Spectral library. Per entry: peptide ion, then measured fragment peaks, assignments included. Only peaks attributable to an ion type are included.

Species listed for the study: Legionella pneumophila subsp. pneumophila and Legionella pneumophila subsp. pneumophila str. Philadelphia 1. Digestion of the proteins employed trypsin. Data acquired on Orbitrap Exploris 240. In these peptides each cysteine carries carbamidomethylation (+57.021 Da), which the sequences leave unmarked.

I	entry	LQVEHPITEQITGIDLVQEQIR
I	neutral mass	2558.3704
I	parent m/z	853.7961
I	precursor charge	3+
| Ion m/z | Rel. Int. | annotation |
| :--- | :--- | :--- |
| 175.119 | 22 | y1 |
| 229.118 | 8 | internal VE |
| 242.150 | 32 | b2 |
| 286.139 | 9 | internal GID |
| 288.203 | 10 | y2 |
| 359.154 | 7 | internal TEQ |
| 387.186 | 17 | internal TGID |
| 416.261 | 13 | y3 |
| 524.276 | 8 | b9^2+ |
| 545.304 | 24 | y4 |
| 569.292 | 7 | internal PITEQ |
| 588.306 | 32 | b10^2+ |
| 607.320 | 20 | b5 |
| 644.848 | 7 | b11^2+ |
| 656.338 | 8 | y5-17 |
| 673.362 | 76 | y5 |
| 686.365 | 7 | b6-18 |
| 695.373 | 12 | b12^2+ |
| 723.885 | 8 | b13^2+ |
| 772.430 | 67 | y6 |
| 817.457 | 16 | b7 |
| 885.514 | 42 | y7 |
| 918.504 | 9 | b8 |
| 983.522 | 6 | y8-17 |
| 1000.541 | 100 | y8 |
| 1047.546 | 27 | b9 |
| 1113.625 | 19 | y9 |
| 1170.647 | 60 | y10 |
| 1175.606 | 65 | b10 |
| 1271.695 | 60 | y11 |
| 1288.688 | 24 | b11 |
| 1384.783 | 9 | y12 |
| 1446.758 | 12 | b13 |
Assignment confidence: 0.99

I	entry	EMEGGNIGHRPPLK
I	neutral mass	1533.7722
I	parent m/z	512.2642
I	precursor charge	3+
| Ion m/z | Rel. Int. | annotation |
| :--- | :--- | :--- |
| 129.102 | 51 | y1-18 |
| 130.086 | 31 | y1-17 |
| 147.112 | 33 | y1 |
| 229.091 | 29 | internal GGN |
| 233.094 | 53 | a2 |
| 243.078 | 26 | b2-18 |
| 402.748 | 19 | y7^2+ |
| 454.301 | 38 | y4 |
| 564.807 | 29 | y11-17^2+ |
| 573.329 | 100 | y11^2+ |
| 610.406 | 21 | y5 |
| 628.845 | 56 | y12-18^2+ |
| 637.850 | 81 | y12^2+ |
| 703.367 | 20 | y13^2+ |
| 747.453 | 30 | y6 |
| 804.476 | 75 | y7 |
Assignment confidence: 0.99

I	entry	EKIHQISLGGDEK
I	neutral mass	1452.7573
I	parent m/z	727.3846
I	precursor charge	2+
| Ion m/z | Rel. Int. | annotation |
| :--- | :--- | :--- |
| 129.102 | 67 | y1-18 |
| 130.086 | 18 | y1-17 |
| 147.113 | 35 | y1 |
| 240.134 | 65 | b2-18 |
| 251.150 | 32 | internal IH |
| 258.144 | 63 | b2 |
| 266.124 | 15 | internal HQ |
| 276.155 | 57 | y2 |
| 353.218 | 19 | b3-18 |
| 371.228 | 33 | b3 |
| 379.206 | 18 | internal IHQ |
| 448.206 | 11 | y4 |
| 480.292 | 12 | a4 |
| 490.277 | 12 | b4-18 |
| 505.225 | 35 | y5 |
| 508.288 | 27 | b4 |
| 542.274 | 69 | y10^2+ |
| 598.816 | 39 | y11^2+ |
| 636.345 | 20 | b5 |
| 662.861 | 12 | y12^2+ |
| 705.341 | 65 | y7 |
| 718.379 | 100 | prec-18^2+ |
| 731.418 | 13 | b6-18 |
| 749.430 | 16 | b6 |
| 818.426 | 70 | y8 |
| 928.476 | 11 | y9-18 |
| 929.457 | 34 | y9-17 |
| 931.534 | 9 | b8-18 |
| 946.482 | 68 | y9 |
| 1083.542 | 78 | y10 |
| 1160.609 | 11 | b11-18 |
| 1161.593 | 9 | b11-17 |
| 1178.612 | 28 | b11 |
| 1196.619 | 21 | y11 |
| 1307.665 | 12 | b12 |
Assignment confidence: 0.99

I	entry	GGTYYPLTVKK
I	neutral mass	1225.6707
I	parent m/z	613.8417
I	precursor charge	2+
| Ion m/z | Rel. Int. | annotation |
| :--- | :--- | :--- |
| 129.102 | 24 | y1-18 |
| 130.086 | 5 | y1-17 |
| 136.076 | 69 | immonium Y |
| 147.113 | 12 | y1 |
| 188.102 | 5 | a3 |
| 198.087 | 11 | b3-18 |
| 216.098 | 21 | b3 |
| 237.123 | 14 | internal TY-28 |
| 265.117 | 7 | internal TY |
| 275.207 | 14 | y2 |
| 294.181 | 9 | internal PLT-18 |
| 312.191 | 15 | internal PLT |
| 343.233 | 6 | y6^2+ |
| 351.166 | 12 | a4 |
| 361.150 | 19 | b4-18 |
| 374.275 | 7 | y3 |
| 379.160 | 7 | b4 |
| 411.260 | 8 | internal PLTV |
| 424.766 | 5 | y7^2+ |
| 475.324 | 10 | y4 |
| 524.213 | 6 | b5-18 |
| 539.354 | 9 | internal PLTVK |
| 588.408 | 5 | y5 |
| 685.460 | 100 | y6 |
| 830.519 | 4 | y7-18 |
| 848.522 | 49 | y7 |
| 1011.584 | 14 | y8 |
Assignment confidence: 0.99

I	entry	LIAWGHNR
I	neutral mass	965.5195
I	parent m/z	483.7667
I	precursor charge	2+
| Ion m/z | Rel. Int. | annotation |
| :--- | :--- | :--- |
| 159.092 | 19 | immonium W |
| 175.119 | 12 | y1 |
| 195.087 | 4 | internal GH |
| 199.180 | 100 | a2 |
| 227.175 | 46 | b2 |
| 230.129 | 9 | internal AW-28 |
| 258.123 | 7 | internal AW |
| 272.135 | 7 | y2-17 |
| 289.161 | 7 | y2 |
| 298.212 | 5 | b3 |
| 335.163 | 8 | y5^2+ |
| 370.684 | 7 | y6^2+ |
| 409.194 | 4 | y3-17 |
| 426.220 | 7 | y3 |
| 427.223 | 7 | y7^2+ |
| 466.217 | 5 | y4-17 |
| 652.294 | 4 | y5-17 |
| 669.319 | 26 | y5 |
| 723.336 | 7 | y6-17 |
| 740.360 | 54 | y6 |
Assignment confidence: 0.99